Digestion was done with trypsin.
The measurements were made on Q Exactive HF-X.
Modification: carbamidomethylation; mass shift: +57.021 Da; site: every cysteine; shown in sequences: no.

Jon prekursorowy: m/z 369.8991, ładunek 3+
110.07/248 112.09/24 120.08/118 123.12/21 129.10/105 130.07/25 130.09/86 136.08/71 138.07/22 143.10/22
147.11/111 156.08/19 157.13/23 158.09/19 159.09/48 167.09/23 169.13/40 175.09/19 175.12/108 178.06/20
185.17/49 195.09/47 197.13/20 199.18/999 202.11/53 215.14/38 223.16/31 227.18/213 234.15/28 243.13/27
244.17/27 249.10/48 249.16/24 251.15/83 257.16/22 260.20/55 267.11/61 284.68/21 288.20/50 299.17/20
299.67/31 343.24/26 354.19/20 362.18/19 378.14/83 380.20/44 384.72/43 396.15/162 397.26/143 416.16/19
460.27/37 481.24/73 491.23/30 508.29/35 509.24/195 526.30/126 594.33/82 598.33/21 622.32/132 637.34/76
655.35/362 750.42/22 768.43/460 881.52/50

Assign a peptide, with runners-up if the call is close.
LIILEEHLK, 99%

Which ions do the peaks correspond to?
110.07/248[immonium H] 112.09/24[unknown] 120.08/118[unknown] 123.12/21[unknown] 129.10/105[y(1)-H2O] 130.07/25[unknown] 130.09/86[y(1)-NH3] 136.08/71[unknown] 138.07/22[unknown] 143.10/22[unknown]
147.11/111[y(1)] 156.08/19[unknown] 157.13/23[unknown] 158.09/19[unknown] 159.09/48[unknown] 167.09/23[unknown] 169.13/40[unknown] 175.09/19[unknown] 175.12/108[unknown] 178.06/20[unknown]
185.17/49[unknown] 195.09/47[unknown] 197.13/20[unknown] 199.18/999[a(2)] 202.11/53[unknown] 215.14/38[int LE-CO] 223.16/31[int HL-CO] 227.18/213[b(2)] 234.15/28[unknown] 243.13/27[int LE]
244.17/27[unknown] 249.10/48[int EH-H2O] 249.16/24[unknown] 251.15/83[int HL] 257.16/22[unknown] 260.20/55[y(2)] 267.11/61[int EH] 284.68/21[unknown] 288.20/50[unknown] 299.17/20[unknown]
299.67/31[unknown] 343.24/26[unknown] 354.19/20[unknown] 362.18/19[int EHL-H2O] 378.14/83[int EEH-H2O] 380.20/44[int EHL] 384.72/43[y(6)++] 396.15/162[int EEH] 397.26/143[y(3)] 416.16/19[unknown]
460.27/37[unknown] 481.24/73[unknown] 491.23/30[unknown] 508.29/35[y(4)-H2O] 509.24/195[int LEEH] 526.30/126[y(4)] 594.33/82[unknown] 598.33/21[unknown] 622.32/132[unknown] 637.34/76[y(5)-H2O]
655.35/362[y(5)] 750.42/22[y(6)-H2O] 768.43/460[y(6)] 881.52/50[y(7)]

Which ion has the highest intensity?
The peak at m/z 199.18 is a(2): the first 2 residues (LI), charge 1+, minus CO.

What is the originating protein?
Complement factor H (CFH, P08603, Homo sapiens), residues 758 to 766.